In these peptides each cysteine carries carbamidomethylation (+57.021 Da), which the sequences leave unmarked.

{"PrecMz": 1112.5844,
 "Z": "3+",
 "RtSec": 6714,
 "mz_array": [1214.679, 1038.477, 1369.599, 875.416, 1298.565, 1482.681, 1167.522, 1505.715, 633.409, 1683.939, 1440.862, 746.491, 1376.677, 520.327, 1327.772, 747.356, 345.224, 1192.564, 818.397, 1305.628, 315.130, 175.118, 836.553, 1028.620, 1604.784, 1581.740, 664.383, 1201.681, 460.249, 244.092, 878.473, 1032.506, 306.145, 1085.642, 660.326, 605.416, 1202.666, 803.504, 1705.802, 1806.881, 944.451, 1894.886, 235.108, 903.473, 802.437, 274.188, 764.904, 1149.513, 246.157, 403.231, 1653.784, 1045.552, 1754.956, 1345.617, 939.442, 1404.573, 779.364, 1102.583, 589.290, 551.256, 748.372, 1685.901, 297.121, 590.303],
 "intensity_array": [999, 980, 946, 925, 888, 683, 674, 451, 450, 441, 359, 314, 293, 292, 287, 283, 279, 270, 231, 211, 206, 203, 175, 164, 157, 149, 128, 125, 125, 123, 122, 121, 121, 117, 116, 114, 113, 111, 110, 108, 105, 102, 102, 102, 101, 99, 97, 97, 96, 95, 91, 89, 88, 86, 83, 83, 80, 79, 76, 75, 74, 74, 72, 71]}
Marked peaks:
175.118: y1
246.157: y2
345.224: y3
460.249: y4
589.290: y5
660.326: y6
747.356: y7
818.397: y8
875.416: y9
1038.477: y10
1167.522: y11
1298.565: y12
1369.599: y13
1482.681: y14
1581.740: y15
520.327: b5
633.409: b6
746.491: b7
803.504: b8
1028.620: b11
1085.642: b12
1214.679: b13
1327.772: b14
664.383: b14^2
1440.862: b15
1683.939: b17
1754.956: b18
1149.513: y11-18
939.442: y18-18^2
244.092: internal NE
315.130: internal NEA
Likeliest peptide: ILGVHIIGPGAGELINEAVLAMEYGASAEDVAR
Match confidence: near certain
Calculated monoisotopic mass: 3334.7231 Da; Precursor mass error: +2.5 ppm; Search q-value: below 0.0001; Protein: Dihydrolipoamide dehydrogenase (g.22766, A0A1B6GMW1); Position in protein: 111-143; Precursor neutral mass: 3334.731 Da; Order taken from the database: I1-H5, P9-A11, N16-E17

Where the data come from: The sample: organism: Cuerna striata; material: spermatostyles (pooled from several males); extract: SDS-PAGE gel slice, in-gel tryptic digest; fraction: gel slice 3. Protease: trypsin. Source instrument: Orbitrap Fusion Lumos.